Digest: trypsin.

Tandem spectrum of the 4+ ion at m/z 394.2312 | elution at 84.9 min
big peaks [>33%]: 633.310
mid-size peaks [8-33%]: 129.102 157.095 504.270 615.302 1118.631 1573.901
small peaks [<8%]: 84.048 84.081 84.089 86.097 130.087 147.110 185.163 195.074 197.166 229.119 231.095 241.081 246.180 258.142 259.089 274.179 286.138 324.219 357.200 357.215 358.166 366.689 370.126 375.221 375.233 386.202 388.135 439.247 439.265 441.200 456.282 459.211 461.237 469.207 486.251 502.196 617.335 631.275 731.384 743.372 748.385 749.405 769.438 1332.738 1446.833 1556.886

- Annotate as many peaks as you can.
  84.081: imm. K-NH3
86.097: imm. L/I
129.102: y1-H2O
130.087: y1-NH3
147.110: y1
258.142: y2-NH3
386.202: y3-NH3
439.247: b4-NH3
456.282: b4
504.270: y4
617.335: y10++
731.384: y6-NH3
748.385: y6
1118.631: y9
1332.738: y11
1573.901: precursor

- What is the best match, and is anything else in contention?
  KLVDNKKPFTQQK 0.99

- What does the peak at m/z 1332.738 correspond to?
  m/z 1332.738 is due to y11, that is, the last 11 residues (VDNKKPFTQQK), charge 1+.

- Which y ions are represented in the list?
  y1, y4, y6, y9, y10 and y11.

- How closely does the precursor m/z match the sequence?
  The computed m/z is 394.2320; the error is therefore -2.0 ppm.